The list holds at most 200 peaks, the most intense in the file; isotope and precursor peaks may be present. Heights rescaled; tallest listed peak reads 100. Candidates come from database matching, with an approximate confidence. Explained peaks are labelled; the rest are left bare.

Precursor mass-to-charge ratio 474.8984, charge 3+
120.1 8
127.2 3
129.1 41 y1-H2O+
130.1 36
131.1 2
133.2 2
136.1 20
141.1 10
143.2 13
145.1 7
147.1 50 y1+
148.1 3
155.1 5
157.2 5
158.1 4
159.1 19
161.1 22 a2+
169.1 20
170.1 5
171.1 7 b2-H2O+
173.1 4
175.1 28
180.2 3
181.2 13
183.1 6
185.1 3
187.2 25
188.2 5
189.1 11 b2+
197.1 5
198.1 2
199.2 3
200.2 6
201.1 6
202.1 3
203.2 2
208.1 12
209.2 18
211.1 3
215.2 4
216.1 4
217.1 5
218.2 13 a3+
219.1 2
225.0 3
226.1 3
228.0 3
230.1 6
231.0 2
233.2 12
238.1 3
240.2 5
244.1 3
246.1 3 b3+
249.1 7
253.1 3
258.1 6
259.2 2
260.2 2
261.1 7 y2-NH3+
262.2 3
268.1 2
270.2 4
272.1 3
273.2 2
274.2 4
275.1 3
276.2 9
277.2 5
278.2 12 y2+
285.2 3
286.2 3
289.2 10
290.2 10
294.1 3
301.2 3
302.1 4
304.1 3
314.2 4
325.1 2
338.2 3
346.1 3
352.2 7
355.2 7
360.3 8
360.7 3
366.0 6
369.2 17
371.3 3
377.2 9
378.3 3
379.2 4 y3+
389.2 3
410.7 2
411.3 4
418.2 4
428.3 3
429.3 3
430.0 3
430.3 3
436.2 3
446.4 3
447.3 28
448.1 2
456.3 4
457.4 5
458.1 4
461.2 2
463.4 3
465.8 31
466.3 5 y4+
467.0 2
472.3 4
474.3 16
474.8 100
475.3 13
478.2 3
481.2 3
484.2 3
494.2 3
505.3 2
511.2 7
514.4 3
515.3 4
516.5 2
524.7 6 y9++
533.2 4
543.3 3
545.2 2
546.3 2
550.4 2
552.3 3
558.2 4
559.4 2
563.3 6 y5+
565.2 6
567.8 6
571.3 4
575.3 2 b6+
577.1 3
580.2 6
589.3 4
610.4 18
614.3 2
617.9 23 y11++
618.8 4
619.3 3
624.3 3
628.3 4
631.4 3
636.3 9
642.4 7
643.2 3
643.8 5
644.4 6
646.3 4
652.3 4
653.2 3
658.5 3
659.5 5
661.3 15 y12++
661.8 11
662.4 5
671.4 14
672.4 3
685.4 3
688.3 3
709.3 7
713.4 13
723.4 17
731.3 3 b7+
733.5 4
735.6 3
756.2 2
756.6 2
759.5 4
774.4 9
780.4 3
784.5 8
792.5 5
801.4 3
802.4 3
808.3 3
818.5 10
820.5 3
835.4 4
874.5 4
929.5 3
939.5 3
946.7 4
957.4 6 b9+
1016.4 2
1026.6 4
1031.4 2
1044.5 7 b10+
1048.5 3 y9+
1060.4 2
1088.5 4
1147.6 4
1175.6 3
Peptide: TSGESLREPSTMK (99%)
Modified residues: none
Chemical formula: C57H99N17O23S
Explained intensity: 18%
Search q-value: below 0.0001
From protein: Importin N-terminal domain-containing protein (AB1Y20_007671, A0AB34IY86)
Protein's organism: Prymnesium parvum
Stretches of unproven order: S5-L6

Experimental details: In terms of species, the sample is from Prymnesium parvum. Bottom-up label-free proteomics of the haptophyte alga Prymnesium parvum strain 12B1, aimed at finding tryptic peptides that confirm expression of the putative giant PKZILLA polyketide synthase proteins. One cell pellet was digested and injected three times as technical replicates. Digestion protease: trypsin. MS/MS on Orbitrap Fusion, fragmentation by HCD. Fragment tolerance: 0.5 m/z.